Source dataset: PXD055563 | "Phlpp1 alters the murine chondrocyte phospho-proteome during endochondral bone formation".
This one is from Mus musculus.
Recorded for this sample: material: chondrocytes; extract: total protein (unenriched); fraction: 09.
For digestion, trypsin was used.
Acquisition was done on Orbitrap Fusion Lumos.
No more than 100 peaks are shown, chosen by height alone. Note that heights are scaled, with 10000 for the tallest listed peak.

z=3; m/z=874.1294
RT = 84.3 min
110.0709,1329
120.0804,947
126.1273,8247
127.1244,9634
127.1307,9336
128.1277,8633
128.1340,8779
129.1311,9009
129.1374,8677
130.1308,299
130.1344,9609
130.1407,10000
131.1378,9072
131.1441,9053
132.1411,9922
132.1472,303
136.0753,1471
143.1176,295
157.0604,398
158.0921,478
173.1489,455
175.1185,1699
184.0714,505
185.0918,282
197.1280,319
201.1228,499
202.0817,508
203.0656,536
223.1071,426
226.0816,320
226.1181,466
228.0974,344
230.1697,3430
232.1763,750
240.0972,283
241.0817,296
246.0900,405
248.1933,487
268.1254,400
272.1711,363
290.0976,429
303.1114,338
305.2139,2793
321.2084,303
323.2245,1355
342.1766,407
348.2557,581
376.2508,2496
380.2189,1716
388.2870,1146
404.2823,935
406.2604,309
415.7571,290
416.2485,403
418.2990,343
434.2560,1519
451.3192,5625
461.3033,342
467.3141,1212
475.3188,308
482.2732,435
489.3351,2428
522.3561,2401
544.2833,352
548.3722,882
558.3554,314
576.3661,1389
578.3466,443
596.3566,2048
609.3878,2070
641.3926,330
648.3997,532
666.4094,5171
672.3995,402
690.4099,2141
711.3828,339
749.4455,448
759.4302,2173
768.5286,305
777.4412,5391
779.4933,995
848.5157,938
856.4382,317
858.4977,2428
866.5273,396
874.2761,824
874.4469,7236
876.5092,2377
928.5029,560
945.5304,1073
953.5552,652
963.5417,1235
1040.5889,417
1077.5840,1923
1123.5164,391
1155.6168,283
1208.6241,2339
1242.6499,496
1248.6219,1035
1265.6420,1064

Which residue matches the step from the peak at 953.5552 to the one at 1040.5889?
The spacing of 87.0337 matches serine (S), whose residue mass is 87.0320.

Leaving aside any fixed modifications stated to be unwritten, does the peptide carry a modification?
Yes. On the peptide: a TMTpro tag on the N-terminus and a TMTpro tag on K21.

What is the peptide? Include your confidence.
(tmtpro)-ALSNSVSNMGLSDSSSLGSAK(tmtpro)
Confidence: confident

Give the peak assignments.
126.1273 -> reporter, 127.1244 -> reporter, 127.1307 -> reporter, 128.1277 -> reporter, 128.1340 -> reporter, 129.1311 -> reporter, 129.1374 -> reporter, 130.1308 -> reporter, 130.1344 -> reporter, 130.1407 -> reporter, 131.1378 -> reporter, 131.1441 -> reporter, 132.1411 -> reporter, 132.1472 -> reporter, 184.0714 -> int. SN-18, 201.1228 -> int. LS, 202.0817 -> int. SN, 203.0656 -> int. SD, 246.0900 -> int. NM, 290.0976 -> int. SDS, 303.1114 -> int. NMG, 305.2139 -> cleaved tag, 348.2557 -> a1, 376.2508 -> b1, 451.3192 -> y1, 489.3351 -> b2, 522.3561 -> y2, 548.3722 -> a3, 558.3554 -> b3-18, 576.3661 -> b3, 609.3878 -> y3, 648.3997 -> y4-18, 666.4094 -> y4, 672.3995 -> b4-18, 690.4099 -> b4, 749.4455 -> a5, 759.4302 -> b5-18, 777.4412 -> b5, 779.4933 -> y5, 848.5157 -> y6-18, 858.4977 -> b6-18, 866.5273 -> y6, 876.5092 -> b6, 945.5304 -> b7-18, 953.5552 -> y7, 963.5417 -> b7, 1040.5889 -> y8, 1077.5840 -> b8, 1155.6168 -> y9, 1208.6241 -> b9, 1242.6499 -> y10, 1248.6219 -> b10-17, 1265.6420 -> b10

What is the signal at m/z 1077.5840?
The annotation at m/z 1077.5840 is b8, which stands for the first 8 residues (ALSNSVSN), charge 1+.

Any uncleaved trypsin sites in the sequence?
No site was missed.

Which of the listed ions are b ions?
b1, b2, b3, b4, b5, b6, b7, b8, b9 and b10.